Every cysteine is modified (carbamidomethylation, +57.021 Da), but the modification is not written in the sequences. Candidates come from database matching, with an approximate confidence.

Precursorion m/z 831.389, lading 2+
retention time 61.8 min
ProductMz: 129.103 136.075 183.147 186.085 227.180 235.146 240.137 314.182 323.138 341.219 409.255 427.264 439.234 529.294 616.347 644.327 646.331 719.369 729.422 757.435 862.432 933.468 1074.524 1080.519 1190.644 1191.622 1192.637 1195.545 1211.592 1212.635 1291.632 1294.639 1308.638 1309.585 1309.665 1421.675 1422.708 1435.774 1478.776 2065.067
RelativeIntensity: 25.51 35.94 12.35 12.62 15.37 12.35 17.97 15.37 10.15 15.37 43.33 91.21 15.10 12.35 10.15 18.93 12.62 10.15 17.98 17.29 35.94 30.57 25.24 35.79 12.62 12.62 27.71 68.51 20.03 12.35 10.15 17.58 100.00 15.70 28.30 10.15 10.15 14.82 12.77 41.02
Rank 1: FGYVDFASEEELQK 90%
Mods: none | Theoretical neutral mass: 1660.7621 Da | Explained intensity: 27% | Bonds covered: 6 of 13 | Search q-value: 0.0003
Identified fragments:
mz,ion
129.103,y_1-H2O
136.075,Y immonium
646.331,y_5
862.432,y_7
933.468,y_8
1080.519,y_9
1195.545,y_10
1294.639,y_11

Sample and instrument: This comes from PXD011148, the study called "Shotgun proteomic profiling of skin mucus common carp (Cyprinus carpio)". Organism: Cyprinus carpio. Sample details: material: skin mucus; treatment: Ichthyophthirius multifiliis exposure by cohabitation; time: 9 days post-exposure; group: exposed 9 days. Digest: trypsin. The instrument used was TripleTOF 5600.